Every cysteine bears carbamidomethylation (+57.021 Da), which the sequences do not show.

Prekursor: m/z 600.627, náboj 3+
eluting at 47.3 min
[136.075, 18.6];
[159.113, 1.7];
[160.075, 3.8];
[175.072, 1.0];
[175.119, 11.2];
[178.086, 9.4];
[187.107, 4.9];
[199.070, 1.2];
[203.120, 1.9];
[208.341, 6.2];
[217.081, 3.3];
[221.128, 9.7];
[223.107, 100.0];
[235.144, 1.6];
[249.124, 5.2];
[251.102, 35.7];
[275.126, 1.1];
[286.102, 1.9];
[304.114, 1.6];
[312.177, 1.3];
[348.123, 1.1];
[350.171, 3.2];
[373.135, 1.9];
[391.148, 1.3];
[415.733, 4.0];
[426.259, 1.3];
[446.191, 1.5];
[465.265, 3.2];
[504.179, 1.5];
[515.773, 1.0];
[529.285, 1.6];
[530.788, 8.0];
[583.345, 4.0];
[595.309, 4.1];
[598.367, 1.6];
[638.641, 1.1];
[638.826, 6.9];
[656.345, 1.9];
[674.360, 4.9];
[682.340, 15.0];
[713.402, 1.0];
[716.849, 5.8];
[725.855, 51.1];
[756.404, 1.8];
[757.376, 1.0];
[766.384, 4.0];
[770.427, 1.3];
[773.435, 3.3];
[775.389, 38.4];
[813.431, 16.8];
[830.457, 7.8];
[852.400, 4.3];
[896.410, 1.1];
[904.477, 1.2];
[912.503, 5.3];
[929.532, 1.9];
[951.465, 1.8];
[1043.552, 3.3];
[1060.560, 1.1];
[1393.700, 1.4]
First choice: SYVSSSEMVGGGLASGRR
Certainty: almost certain
Runners-up: n/a
PTMs: none
Intensity explained: 83%
Bonds covered: 10 of 17
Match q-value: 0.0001
From protein: Glial fibrillary acidic protein (GFAP, A0ABI7WV05)
Residues: 13-30
Stretches of unproven order: S1-Y2, G11-R17
Annotated peaks:
  223.107 a2
  725.855 y15++
  775.389 y16++
  251.102 b2
  136.075 immonium Y
  813.431 y9-NH3
  682.340 y14++
  175.119 y1
  530.788 y11++
  830.457 y9
  638.826 y13++
  716.849 y15-H2O++
  912.503 y10-NH3
  187.107 int VS
  595.309 y12++
  766.384 y16-H2O++
  415.733 y9++
  773.435 y8
  1043.552 y11-NH3
  217.081 int SE
  350.171 b3
  465.265 y10++
  286.102 int SSE-H2O
  929.532 y10
  756.404 y8-NH3
  159.113 int VS-CO
  529.285 y5-NH3
  304.114 int SSE
  391.148 int SSSE
  199.070 int SE-H2O
  348.123 int SEM
  1060.560 y11
  175.072 int SS

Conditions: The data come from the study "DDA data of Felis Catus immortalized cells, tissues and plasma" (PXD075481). Species of origin: Felis catus. The protease here was trypsin. Instrument: Q Exactive HF (fragmentation by HCD).